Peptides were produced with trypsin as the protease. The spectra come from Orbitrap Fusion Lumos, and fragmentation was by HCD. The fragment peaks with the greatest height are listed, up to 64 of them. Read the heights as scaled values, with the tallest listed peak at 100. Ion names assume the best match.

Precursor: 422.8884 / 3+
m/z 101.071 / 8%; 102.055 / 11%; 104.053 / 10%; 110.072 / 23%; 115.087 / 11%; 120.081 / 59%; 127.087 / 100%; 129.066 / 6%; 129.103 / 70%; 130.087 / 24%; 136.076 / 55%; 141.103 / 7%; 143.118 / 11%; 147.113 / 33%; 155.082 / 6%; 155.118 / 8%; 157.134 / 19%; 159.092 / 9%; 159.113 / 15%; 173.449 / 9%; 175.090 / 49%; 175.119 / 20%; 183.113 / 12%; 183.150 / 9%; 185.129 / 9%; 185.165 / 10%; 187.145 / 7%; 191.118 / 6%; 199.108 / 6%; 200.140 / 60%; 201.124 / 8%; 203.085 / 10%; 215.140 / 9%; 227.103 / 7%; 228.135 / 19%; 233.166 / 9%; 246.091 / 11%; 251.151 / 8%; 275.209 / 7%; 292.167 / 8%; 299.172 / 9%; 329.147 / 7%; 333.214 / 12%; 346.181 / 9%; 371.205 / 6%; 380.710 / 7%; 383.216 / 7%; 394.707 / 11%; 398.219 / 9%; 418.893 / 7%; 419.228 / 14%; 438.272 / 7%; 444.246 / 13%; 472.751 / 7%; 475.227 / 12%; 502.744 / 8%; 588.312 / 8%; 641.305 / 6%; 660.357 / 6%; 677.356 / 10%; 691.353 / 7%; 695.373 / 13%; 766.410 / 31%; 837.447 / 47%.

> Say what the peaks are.
101.071 → immonium Q
102.055 → immonium E
104.053 → immonium M
129.103 → y1-H2O
130.087 → y1-NH3
136.076 → immonium Y
147.113 → y1
175.090 → a2
203.085 → b2
275.209 → y2
299.172 → int(NLA)
329.147 → int(AEQ)
419.228 → y7++
438.272 → y3
695.373 → y5
766.410 → y6
837.447 → y7

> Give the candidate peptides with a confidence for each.
- AMNLAAEQYKK [secure, 99%]

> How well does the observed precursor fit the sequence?
Theoretical m/z 422.8885; mass error -0.3 ppm.